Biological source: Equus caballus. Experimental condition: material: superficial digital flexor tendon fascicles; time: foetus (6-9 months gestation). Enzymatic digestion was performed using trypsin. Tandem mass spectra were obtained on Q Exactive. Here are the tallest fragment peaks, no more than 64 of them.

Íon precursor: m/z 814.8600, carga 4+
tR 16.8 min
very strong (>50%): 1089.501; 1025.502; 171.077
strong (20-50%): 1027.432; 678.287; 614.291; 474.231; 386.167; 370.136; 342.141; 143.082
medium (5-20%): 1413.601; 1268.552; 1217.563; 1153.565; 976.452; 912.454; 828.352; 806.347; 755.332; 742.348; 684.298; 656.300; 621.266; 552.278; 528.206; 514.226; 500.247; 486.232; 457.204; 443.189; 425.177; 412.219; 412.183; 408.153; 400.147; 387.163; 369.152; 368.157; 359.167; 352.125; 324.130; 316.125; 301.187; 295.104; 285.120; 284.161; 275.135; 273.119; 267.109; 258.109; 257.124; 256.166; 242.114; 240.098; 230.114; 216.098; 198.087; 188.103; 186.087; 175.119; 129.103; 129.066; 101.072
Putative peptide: GSNGAP(+15.99)GNDGAKGDAGAP(+15.99)GAP(+15.99)GSQGAP(+15.99)GLQGM(+15.99)P(+15.99)GER
Reliability: very low
Interpreted peaks: y1 at 175.119, y4 at 474.231, y5 at 621.266, y6 at 678.287, y7 at 806.347, y9 at 976.452, y10 at 1089.501, y12 at 1217.563, b4 at 316.125, b5 at 387.163, b17 at 1413.601, y4-NH3 at 457.204, y6-CH4SO at 614.291, y7-CH4SO at 742.348, y9-CH4SO at 912.454, y10-CH4SO at 1025.502, y12-CH4SO at 1153.565, b5-H2O at 369.152, b5-NH3 at 370.136, a5 at 359.167, int P(+15.99)GS-H2O at 240.098, int GAP(+15.99) at 242.114, int QGA at 257.124, int P(+15.99)GS at 258.109, int GSQ at 273.119, int P(+15.99)GL at 284.161, int P(+15.99)GN at 285.120, int P(+15.99)GSQ at 386.167, int P(+15.99)GND at 400.147, int P(+15.99)GAP(+15.99)G at 412.183, int P(+15.99)GLQ at 412.219, int P(+15.99)GSQG at 443.189, int P(+15.99)GSQGA at 514.226, int P(+15.99)GNDGA at 528.206, imm Q at 101.072